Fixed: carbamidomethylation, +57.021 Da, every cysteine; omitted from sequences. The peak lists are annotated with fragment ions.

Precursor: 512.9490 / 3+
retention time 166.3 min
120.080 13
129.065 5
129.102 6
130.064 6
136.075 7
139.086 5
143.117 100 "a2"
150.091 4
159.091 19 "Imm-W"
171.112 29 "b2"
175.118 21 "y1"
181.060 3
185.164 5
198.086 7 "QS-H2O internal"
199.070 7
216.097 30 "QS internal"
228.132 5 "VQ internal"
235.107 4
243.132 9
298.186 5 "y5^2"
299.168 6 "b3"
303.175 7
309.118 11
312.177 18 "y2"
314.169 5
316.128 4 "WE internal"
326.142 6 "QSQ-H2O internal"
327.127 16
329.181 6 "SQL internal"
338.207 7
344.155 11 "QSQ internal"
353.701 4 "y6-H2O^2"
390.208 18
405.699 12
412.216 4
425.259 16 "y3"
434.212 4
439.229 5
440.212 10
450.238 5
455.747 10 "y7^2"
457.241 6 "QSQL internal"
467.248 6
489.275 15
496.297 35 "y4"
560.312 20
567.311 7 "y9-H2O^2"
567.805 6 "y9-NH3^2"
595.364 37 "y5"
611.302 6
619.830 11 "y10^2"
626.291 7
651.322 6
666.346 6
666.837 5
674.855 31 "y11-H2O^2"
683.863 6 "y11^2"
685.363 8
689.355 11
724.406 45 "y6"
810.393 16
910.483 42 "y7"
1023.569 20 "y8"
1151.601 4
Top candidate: AVQSQLWEVAIHR
Assignment confidence: 99%
Alternative assignments: none found
PTMs: none
Elemental formula: C69H109N21O19
Mass error: +2.8 ppm
Explained intensity: 65%
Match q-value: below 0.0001
Measured neutral mass: 1535.825 Da
Order not shown by the fragments: A1-V2, S4-Q5

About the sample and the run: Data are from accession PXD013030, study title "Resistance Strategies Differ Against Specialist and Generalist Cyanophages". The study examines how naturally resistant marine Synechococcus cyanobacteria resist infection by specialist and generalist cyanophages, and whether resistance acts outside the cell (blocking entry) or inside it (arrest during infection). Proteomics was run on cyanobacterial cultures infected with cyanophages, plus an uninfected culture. Sample details: organism: Synechococcus; treatment: cyanophage infection. The peptides result from digestion with trypsin. The peptide ions were fragmented by HCD; the mass spectrometer was Q Exactive.